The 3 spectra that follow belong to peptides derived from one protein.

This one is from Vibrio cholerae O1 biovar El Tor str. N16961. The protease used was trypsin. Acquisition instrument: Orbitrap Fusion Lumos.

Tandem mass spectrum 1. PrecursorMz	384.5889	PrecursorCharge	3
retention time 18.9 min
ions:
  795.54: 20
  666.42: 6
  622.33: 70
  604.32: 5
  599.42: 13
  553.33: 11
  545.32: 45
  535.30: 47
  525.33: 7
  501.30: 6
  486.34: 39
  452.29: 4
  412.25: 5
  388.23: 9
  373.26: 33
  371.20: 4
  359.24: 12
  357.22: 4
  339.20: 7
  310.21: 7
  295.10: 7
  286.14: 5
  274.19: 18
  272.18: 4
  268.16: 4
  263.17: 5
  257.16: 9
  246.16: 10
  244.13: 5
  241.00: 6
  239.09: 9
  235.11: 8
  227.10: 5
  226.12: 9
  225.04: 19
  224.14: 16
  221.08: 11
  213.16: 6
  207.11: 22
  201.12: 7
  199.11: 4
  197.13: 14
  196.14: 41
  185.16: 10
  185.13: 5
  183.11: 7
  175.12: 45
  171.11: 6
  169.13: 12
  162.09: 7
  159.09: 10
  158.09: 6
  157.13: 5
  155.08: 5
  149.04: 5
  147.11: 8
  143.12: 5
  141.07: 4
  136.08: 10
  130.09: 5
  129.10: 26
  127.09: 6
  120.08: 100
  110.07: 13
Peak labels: {"y1 +R": 175.12, "y2 +V": 274.19, "y3 +V": 373.26, "y4 +L": 486.34, "y5 +I": 599.42, "y7 +PV": 795.54, "b3 +IDK": 357.22, "b5 +PV": 553.33, "b6 +I": 666.42, "y1-NH3": 158.09, "y2-NH3": 257.16, "b3-H2O": 339.20, "b5-H2O²⁺": 268.16, "a2": 201.12, "internal PVI": 310.21}
Matches:
1. IDKPVILVVR, 0.99

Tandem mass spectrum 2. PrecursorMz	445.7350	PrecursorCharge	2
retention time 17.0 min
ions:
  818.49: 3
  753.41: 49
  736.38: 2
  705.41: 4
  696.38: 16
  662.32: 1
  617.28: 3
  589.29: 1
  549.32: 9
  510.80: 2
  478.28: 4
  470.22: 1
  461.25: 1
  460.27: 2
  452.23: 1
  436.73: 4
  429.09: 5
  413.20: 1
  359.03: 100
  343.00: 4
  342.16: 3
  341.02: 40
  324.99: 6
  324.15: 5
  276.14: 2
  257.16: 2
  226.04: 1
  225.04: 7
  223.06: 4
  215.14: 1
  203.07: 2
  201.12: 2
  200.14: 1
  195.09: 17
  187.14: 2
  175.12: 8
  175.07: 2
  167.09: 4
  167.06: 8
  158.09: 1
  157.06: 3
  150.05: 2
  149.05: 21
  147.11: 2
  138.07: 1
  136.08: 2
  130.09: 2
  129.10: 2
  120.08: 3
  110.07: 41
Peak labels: {"y1 +R": 175.12, "y4 +GFV": 478.28, "y5 +A": 549.32, "y6 +F": 696.38, "y7 +G": 753.41, "b2 +HG": 195.09, "b3 +F": 342.16, "b4 +A": 413.20, "b5 +G": 470.22, "b6 +F": 617.28, "y1-NH3": 158.09, "y2-NH3": 257.16, "y4-NH3": 461.25, "y7-NH3": 736.38, "b3-H2O": 324.15, "a2": 167.09, "a6": 589.29, "p-H2O²⁺": 436.73, "internal GFA": 276.14, "imm. H": 110.07, "imm. F": 120.08}
Matches:
1. HGFAGFVR, 0.99

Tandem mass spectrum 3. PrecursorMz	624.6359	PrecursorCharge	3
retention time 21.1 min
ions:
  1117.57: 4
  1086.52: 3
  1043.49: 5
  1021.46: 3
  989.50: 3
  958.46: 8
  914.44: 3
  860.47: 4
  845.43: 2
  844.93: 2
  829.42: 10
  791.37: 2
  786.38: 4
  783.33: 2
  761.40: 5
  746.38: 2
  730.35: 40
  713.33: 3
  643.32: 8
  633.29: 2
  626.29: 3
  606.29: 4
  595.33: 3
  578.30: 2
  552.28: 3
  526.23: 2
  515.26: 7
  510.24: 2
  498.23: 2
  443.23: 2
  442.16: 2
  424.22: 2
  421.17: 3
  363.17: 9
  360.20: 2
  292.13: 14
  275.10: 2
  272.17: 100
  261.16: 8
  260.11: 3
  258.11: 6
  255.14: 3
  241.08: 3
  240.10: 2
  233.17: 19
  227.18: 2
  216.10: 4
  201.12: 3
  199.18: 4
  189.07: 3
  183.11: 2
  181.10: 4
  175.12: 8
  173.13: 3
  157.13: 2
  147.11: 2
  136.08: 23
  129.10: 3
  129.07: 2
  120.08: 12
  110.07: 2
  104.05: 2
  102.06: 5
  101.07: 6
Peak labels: {"y1 +R": 175.12, "y2 +P": 272.17, "y4 +QD": 515.26, "y5 +Q": 643.32, "y6 +S": 730.35, "y7 +V": 829.42, "y8 +E": 958.46, "y9 +Q": 1086.52, "b2 +FI": 261.16, "b3 +Y": 424.22, "b4 +Q": 552.28, "b6 +AY": 786.38, "b7 +Q": 914.44, "b8 +E": 1043.49, "y2-NH3": 255.14, "y4-NH3": 498.23, "y5-NH3": 626.29, "y6-NH3": 713.33, "b5-NH3": 606.29, "a2": 233.17, "internal SQ": 216.10, "internal QE-H2O": 240.10, "internal QE": 258.11, "internal YQ": 292.13, "internal YQA": 363.17, "internal YQE": 421.17, "internal YQAY": 526.23, "imm. Q": 101.07, "imm. E": 102.06, "imm. F": 120.08, "imm. Y": 136.08}
Matches:
1. FIYQAYQEVSQQDPR, 0.99

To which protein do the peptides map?
phosphoenolpyruvate--protein phosphotransferase (VC_0672, Q9KU52).

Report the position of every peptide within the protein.
IDKPVILVVR (319-328), FIYQAYQEVSQQDPR (571-585), HGFAGFVR (737-744).

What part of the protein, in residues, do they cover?
Covered residues: 33/748 (4%).